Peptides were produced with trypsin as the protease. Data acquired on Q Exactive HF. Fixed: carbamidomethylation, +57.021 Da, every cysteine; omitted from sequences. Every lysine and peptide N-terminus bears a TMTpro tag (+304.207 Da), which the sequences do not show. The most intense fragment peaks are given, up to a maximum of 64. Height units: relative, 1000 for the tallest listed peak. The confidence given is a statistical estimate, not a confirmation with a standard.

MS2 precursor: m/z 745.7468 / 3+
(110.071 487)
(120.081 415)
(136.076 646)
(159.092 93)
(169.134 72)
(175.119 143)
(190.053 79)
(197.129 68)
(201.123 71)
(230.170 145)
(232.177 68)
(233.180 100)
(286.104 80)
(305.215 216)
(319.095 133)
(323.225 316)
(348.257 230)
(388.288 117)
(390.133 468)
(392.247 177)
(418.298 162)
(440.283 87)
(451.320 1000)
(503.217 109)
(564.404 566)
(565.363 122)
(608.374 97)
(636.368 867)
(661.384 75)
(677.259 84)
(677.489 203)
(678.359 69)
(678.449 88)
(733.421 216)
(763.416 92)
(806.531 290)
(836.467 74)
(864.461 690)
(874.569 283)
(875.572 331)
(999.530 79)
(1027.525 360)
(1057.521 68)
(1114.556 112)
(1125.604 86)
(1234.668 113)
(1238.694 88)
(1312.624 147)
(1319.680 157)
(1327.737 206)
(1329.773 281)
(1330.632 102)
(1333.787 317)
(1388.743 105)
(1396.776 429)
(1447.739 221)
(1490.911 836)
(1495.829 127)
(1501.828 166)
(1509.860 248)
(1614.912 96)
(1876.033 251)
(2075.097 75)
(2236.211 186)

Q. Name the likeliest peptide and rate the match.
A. SPFPMYSDTVELIK (prob. 0.99)

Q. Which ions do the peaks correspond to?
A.
immonium F	120.08
immonium Y	136.08
internal TV	201.12
cleaved tag	305.22
b1	392.25
y1	451.32
y2	564.40
a3	608.37
b3	636.37
y3	677.49
b4	733.42
y4	806.53
a5	836.47
b5	864.46
a6	999.53
b6	1027.53
b7	1114.56
b9-H2O	1312.62
b9	1330.63

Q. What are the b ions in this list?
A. b1, b3, b4, b5, b6, b7 and b9.

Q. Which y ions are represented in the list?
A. y1, y2, y3 and y4.